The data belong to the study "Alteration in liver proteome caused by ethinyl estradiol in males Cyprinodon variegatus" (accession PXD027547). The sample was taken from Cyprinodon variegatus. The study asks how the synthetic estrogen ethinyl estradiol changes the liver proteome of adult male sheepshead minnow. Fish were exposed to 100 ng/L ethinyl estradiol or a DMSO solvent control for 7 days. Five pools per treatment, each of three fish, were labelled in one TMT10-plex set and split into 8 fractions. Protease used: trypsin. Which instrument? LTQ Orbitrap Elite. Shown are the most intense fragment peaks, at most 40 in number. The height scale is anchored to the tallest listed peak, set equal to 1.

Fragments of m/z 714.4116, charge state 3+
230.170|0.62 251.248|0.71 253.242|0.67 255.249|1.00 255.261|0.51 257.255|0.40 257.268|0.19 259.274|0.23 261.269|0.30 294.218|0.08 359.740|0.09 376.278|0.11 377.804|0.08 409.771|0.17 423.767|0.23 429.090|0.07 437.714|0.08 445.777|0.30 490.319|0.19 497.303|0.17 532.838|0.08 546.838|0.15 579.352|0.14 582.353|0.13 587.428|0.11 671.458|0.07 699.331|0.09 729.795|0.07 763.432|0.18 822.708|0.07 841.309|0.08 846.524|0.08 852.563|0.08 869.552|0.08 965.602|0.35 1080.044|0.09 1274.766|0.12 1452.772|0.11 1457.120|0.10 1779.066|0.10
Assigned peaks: 376.278 -> y1 | 490.319 -> y2 | 763.432 -> y4 | 587.428 -> b1 | 294.218 -> b1^2 | 359.740 -> b2^2 | 846.524 -> b3 | 423.767 -> b3^2 | 497.303 -> b4^2 | 546.838 -> b5^2 | 582.353 -> b6^2 | 230.170 -> tag ion
Best match: (+229.16)-K(+229.16)MQFVASQC(+57.02)LNK(+229.16)
Confidence: 0.99
Modified residues: a TMT 6/10/11-plex tag on the N-terminus, a TMT 6/10/11-plex tag on K1, carbamidomethylation on C9 and a TMT 6/10/11-plex tag on K12; Monoisotopic mass: 2140.2105 Da; Share of listed intensity explained: 25%; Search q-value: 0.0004